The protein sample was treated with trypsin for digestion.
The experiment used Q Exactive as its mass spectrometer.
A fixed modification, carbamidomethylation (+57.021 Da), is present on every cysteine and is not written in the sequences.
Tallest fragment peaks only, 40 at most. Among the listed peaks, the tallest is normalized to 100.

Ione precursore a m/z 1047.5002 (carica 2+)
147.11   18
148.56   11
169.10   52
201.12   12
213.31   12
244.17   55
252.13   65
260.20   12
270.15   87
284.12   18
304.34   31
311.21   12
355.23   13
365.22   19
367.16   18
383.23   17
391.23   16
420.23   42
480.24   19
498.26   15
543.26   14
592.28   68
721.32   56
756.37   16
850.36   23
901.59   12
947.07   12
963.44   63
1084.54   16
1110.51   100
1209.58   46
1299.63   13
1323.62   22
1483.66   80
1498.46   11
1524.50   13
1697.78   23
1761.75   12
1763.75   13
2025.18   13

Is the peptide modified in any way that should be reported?
No.

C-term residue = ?
Lysine (K)

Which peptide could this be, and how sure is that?
IDPATLCNVFIEEGDCIK - 99%

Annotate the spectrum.
147.11: y1
169.10: int(PA)
201.12: a2
252.13: int(PAT-H2O)
260.20: y2
270.15: int(PAT)
284.12: int(DPA)
383.23: int(PATL)
420.23: y3
480.24: b5-H2O
498.26: b5
543.26: int(PATLC)
592.28: y5
721.32: y6
850.36: y7
963.44: y8
1110.51: y9
1209.58: y10
1323.62: y11
1483.66: y12
1697.78: y14

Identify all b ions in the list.
b5.

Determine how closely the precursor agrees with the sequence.
m/z (calc) = 1047.4977; error = +2.3 ppm.

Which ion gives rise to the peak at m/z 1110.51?
The signal at m/z 1110.51 corresponds to y9, namely the last 9 residues (FIEEGDCIK), charge 1+.

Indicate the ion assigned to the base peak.
Ion: y9. m/z: 1110.51. Corresponds to the last 9 residues (FIEEGDCIK), charge 1+.